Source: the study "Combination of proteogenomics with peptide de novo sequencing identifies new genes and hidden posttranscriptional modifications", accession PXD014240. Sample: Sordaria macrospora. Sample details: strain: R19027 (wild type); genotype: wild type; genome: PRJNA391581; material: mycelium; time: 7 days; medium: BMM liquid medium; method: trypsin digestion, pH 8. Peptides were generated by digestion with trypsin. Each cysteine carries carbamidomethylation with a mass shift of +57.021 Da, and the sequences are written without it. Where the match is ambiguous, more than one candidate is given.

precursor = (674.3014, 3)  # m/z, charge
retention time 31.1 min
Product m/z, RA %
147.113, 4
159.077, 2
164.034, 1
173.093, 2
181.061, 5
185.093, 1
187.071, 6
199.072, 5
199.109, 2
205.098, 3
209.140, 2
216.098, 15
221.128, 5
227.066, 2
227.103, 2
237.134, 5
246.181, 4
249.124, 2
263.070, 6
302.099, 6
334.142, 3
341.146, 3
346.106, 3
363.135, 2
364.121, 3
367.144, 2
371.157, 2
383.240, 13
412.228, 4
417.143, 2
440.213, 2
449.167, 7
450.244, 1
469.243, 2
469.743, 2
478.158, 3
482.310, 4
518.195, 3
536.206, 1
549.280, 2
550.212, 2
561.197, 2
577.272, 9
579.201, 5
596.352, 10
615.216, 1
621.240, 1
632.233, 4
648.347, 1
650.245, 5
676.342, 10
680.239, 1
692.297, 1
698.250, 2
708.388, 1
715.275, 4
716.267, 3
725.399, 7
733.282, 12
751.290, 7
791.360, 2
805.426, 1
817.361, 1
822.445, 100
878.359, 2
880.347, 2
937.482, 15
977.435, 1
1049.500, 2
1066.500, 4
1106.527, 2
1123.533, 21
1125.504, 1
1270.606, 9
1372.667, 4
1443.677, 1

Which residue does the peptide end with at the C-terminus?
Lysine, K.

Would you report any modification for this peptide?
Yes, it is modified: oxidation on M3.

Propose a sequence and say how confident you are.
SQM(+15.99)DTATFGEDPENVHVK
Estimated confidence: very strong, 99%

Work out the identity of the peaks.
mz,ion
822.445,y7+
1123.533,y10+
216.098,b2+
937.482,y8+
383.240,y3+
733.282,b7-H2O+
596.352,y5+
676.342,int(PENVHV)
1270.606,y11+
577.272,int(PENVH)
449.167,int(FGED)
725.399,y6+
751.290,b7+
187.071,int(GE)
263.070,int(M(+15.99)D)
302.099,int(GED)
579.201,b5+
650.245,b6+
237.134,int(VH)
221.128,int(TF-CO)
199.072,b2-NH3+
1066.500,y9+
147.113,y1+
246.181,y2+
482.310,y4+
632.233,b6-H2O+
346.106,b3-NH3+
334.142,int(FGE)
205.098,int(FG)
478.158,b4+
341.146,int(PEN)
1106.527,y10-NH3+
227.103,int(PE)
199.109,int(PE-CO)
249.124,int(TF)
159.077,int(GE-CO)
561.197,b5-H2O+
363.135,b3+
1049.500,y9-NH3+
469.243,y8++
209.140,int(VH-CO)
440.213,int(PENV)
880.347,b8-H2O+
173.093,int(TA)
450.244,int(NVHV)
805.426,y7-NH3+

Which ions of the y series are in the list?
y1, y2, y3, y4, y5, y6, y7, y8, y9, y10 and y11.

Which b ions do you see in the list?
b2, b3, b4, b5, b6 and b7.